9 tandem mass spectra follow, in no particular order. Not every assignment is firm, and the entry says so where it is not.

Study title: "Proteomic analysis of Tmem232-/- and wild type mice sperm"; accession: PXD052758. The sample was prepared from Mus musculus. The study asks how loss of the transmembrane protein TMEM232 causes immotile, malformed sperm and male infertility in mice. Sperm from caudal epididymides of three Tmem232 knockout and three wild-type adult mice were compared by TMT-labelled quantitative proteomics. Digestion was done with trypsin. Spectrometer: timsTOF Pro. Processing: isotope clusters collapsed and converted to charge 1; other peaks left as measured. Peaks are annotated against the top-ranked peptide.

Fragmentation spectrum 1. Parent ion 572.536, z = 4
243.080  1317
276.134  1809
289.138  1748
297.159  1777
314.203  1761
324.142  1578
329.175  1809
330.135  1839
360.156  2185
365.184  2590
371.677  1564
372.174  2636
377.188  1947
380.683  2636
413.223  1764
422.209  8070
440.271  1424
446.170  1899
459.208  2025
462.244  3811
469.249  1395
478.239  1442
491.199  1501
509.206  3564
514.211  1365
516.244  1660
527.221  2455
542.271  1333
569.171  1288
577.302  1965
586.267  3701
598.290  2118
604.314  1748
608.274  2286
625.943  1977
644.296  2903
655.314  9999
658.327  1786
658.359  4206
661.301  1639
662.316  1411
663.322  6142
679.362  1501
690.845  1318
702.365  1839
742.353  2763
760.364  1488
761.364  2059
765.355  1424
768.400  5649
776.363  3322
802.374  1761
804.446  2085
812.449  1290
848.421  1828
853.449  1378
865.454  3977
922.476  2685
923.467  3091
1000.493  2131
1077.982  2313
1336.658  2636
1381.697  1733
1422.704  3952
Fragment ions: {"360.16": "internal-Q(-nh3)FT", "371.68": "b8-H2O 2+", "372.17": "b8-NH3 2+", "380.68": "b8 2+", "422.21": "b4", "462.24": "internal-QHVP", "469.25": "y5", "542.27": "y16 3+", "598.29": "y6", "655.31": "y7", "663.32": "b7", "690.85": "y14 2+", "742.35": "b8-H2O", "760.36": "b8", "768.40": "y8", "848.42": "y9-NH3", "865.45": "y9", "922.48": "y10", "1422.70": "b14"}
Ranked matches:
1) GQHVPGSPFQ(-nh3)FTVGPLGEGGAHK 0.35
2) other 0.65

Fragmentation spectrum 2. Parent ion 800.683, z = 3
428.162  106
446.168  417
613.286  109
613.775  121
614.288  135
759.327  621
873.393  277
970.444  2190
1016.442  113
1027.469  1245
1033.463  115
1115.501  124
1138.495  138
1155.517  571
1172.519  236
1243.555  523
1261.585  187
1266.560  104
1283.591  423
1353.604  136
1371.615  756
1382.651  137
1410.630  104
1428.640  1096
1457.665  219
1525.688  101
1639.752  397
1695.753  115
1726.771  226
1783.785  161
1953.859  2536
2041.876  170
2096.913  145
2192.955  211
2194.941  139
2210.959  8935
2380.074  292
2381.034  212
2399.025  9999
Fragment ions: {"970.44": "b10", "1027.47": "y11"}
Ranked matches:
1) VTQADPTGEAEASDAEGSEPPVQGG as its M+1 isotope 0.35
2) VTQADPTGEAEASDAEGSEPPVQ(deam)GG 0.15
3) VTQ(deam)ADPTGEAEASDAEGSEPPVQGG 0.10
4) WYEEVRQGPSGSEDDEQELF 0.05
5) other 0.35

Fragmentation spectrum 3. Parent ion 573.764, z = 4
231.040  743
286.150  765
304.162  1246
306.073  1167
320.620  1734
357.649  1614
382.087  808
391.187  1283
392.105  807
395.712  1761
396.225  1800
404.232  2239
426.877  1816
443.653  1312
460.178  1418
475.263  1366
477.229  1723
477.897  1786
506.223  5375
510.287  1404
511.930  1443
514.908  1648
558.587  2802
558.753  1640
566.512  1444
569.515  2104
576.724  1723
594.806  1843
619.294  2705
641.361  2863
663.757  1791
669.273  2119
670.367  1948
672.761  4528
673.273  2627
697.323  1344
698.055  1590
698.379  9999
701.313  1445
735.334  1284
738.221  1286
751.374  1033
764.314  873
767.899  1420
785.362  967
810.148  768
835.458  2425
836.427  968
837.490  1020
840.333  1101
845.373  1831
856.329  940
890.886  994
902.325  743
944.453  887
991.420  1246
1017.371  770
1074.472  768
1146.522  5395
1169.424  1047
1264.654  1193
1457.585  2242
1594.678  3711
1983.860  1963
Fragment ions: {"286.15": "y2-H2O", "304.16": "y2", "391.19": "y3", "477.23": "b12 3+", "506.22": "y4", "558.59": "b14 3+", "569.52": "precursor-NH3 4+", "619.29": "y5", "641.36": "b5", "663.76": "y11-H2O 2+", "672.76": "y11 2+", "698.38": "b6", "835.46": "b7", "845.37": "y7-H2O", "890.89": "y15 2+", "991.42": "y8", "1146.52": "precursor 2+", "1457.59": "y12", "1594.68": "y13"}
Ranked matches:
1) IRELEGHISDLQEDLDSER, carrying a calcium ion in place of two protons (+37.947 Da) at an undetermined site 0.90

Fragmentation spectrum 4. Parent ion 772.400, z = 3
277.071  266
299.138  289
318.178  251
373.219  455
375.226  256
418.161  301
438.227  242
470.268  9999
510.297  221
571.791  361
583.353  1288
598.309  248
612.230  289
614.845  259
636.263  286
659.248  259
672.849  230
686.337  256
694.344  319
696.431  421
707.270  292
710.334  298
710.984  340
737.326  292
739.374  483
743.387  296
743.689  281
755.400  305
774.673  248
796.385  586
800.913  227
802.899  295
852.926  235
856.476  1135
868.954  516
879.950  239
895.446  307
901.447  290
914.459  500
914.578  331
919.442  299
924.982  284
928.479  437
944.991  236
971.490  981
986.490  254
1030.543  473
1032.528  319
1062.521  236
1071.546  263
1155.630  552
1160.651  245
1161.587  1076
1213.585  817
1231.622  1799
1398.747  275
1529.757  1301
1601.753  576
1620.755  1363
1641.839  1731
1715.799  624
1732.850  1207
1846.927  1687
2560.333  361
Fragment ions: {"373.22": "y3", "470.27": "y4", "571.79": "b12-H2O 2+", "583.35": "y5", "672.85": "b14 2+", "696.43": "y6", "856.48": "y7", "914.46": "b18-H2O 2+", "971.49": "y8", "1062.52": "b21-NH3 2+", "1155.63": "y10", "1213.59": "b13-H2O", "1231.62": "b13", "1601.75": "b16-H2O", "1715.80": "b17-NH3", "1732.85": "b17"}
Ranked matches:
1) KDGSASGTTLLEALDC(cam)ILPPTR 0.90
Modified residues: carbamidomethylation on C16 | Chemical formula: C98H167N27O35S | Backbone bonds with an ion: 8 of 21

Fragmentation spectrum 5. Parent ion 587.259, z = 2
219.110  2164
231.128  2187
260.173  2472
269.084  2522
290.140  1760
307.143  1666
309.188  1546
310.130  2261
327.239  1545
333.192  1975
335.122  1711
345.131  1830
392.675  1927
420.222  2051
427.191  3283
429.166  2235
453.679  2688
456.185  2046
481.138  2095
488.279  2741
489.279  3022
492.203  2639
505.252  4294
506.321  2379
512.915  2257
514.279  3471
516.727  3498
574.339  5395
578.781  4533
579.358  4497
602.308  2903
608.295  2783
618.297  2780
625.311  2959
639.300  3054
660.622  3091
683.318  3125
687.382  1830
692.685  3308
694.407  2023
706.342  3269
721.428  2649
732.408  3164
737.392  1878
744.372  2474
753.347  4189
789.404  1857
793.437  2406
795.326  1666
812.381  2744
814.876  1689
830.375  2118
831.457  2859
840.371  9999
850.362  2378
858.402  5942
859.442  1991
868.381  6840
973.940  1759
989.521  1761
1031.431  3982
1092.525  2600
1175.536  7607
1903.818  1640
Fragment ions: {"333.19": "y2", "420.22": "y3", "492.20": "b5", "753.35": "y6", "850.36": "y7-H2O", "868.38": "y7", "1031.43": "y8"}
Ranked matches:
1) AAYDAFN(deam)SWK 0.85
2) other 0.15
Modified residues: deamidation on N7 | Chemical formula: C55H72N12O17 | Backbone bonds with an ion: 6 of 9

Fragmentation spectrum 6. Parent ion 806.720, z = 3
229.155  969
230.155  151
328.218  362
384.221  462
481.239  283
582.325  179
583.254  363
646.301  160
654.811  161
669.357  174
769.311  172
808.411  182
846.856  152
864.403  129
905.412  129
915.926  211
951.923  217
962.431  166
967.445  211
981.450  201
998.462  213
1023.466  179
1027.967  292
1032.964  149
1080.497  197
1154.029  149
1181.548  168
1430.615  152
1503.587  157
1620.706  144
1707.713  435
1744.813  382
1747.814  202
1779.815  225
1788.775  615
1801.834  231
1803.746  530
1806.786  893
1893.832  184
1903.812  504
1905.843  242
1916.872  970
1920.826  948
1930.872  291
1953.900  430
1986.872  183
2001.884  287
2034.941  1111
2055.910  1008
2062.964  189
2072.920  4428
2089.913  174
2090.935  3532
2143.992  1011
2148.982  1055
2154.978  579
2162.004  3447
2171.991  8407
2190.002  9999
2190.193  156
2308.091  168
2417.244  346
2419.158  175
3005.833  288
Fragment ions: {"229.16": "y2", "384.22": "b4", "582.33": "b6", "646.30": "b12-NH3 2+", "654.81": "b12 2+", "669.36": "b7", "864.40": "b16-NH3 2+", "1023.47": "b10", "1744.81": "b16", "1801.83": "b17", "1916.87": "b18", "1986.87": "b19-NH3", "2034.94": "y19", "2072.92": "b20-H2O", "2090.94": "b20", "2148.98": "y20", "2162.00": "a21", "2171.99": "b21-H2O", "2190.00": "b21"}
Ranked matches:
1) LGVNPTSC(cam)HGWVLGEHGDSSVPI 0.99
Modified residues: carbamidomethylation on C8 | Chemical formula: C105H160N30O34S | Backbone bonds with an ion: 11 of 22 | Peptide ends: one end was not made by the enzyme

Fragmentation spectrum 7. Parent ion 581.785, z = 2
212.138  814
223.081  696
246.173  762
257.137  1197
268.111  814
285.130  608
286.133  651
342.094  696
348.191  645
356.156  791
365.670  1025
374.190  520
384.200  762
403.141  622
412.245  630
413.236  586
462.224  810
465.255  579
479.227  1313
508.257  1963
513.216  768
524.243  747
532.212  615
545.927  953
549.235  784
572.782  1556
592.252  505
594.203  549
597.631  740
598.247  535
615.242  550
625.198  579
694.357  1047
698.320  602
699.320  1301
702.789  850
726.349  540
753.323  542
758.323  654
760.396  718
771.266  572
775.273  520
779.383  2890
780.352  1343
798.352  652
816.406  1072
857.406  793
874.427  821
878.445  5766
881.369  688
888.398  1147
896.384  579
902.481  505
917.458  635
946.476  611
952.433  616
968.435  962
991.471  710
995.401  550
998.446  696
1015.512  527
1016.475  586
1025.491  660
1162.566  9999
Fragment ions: {"257.14": "a2", "285.13": "b2", "384.20": "b3", "508.26": "y9 2+", "572.78": "precursor-H2O 2+", "779.38": "y7", "798.35": "b7-H2O", "878.45": "y8", "998.45": "b9-H2O", "1015.51": "y9", "1016.48": "b9"}
Ranked matches:
1) FHVDESTTVK 0.45
2) other 0.55

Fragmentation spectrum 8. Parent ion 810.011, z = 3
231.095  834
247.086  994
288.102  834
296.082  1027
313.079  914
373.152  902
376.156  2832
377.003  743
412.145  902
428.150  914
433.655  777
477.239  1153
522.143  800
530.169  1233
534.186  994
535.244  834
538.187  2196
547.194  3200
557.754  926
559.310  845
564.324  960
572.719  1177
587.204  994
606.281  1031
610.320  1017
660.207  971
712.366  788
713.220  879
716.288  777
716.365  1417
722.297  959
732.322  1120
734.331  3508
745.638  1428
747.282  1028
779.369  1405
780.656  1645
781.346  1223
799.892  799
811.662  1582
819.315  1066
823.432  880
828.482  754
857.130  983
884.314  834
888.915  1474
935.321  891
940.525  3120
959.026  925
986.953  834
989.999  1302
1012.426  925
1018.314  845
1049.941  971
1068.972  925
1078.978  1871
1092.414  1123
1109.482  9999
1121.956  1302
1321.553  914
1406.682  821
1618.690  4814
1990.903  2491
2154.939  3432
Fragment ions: {"247.09": "a2", "538.19": "b9-H2O 2+", "547.19": "b9 2+", "606.28": "y4", "734.33": "y5", "986.95": "y16-H2O 2+", "1012.43": "y7", "1068.97": "y17-NH3 2+", "1109.48": "y8", "1406.68": "y11", "1990.90": "y16"}
Ranked matches:
1) NC(cam)YGC(cam)ETHALLPYDQYMHR 0.90
Modified residues: carbamidomethylation on C2 and carbamidomethylation on C5 | Chemical formula: C104H150N30O32S3 | Backbone bonds with an ion: 7 of 18 | Peptide ends: one end was not made by the enzyme

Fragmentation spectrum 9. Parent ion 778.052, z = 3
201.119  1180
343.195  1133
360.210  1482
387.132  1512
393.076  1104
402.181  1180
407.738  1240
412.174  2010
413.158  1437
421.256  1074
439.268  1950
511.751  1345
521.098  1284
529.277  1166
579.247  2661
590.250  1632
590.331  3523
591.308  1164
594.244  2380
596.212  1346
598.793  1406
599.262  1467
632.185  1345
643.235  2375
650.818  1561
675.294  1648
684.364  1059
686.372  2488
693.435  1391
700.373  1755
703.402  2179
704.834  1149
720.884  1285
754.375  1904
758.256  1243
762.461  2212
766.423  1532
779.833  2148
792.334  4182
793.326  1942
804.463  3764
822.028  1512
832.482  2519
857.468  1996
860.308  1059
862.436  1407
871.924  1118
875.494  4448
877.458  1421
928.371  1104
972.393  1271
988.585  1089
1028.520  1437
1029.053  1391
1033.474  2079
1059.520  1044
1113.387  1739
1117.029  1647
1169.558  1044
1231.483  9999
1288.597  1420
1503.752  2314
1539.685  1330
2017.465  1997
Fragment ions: {"412.17": "b7-H2O 2+", "590.33": "y5", "686.37": "y6-NH3", "703.40": "y6", "804.46": "y7", "857.47": "y8-H2O", "871.92": "b16 2+", "875.49": "y8", "928.37": "b8", "988.59": "y9", "1028.52": "y19-NH3 2+", "1117.03": "y20 2+", "1231.48": "b11"}
Ranked matches:
1) VC(cam)IDSEHSSDTLLATLNKTGK(carb) 0.25
2) VC(cam)IDSEHSSDTLLATLNK(carb)TGK 0.15
3) other 0.60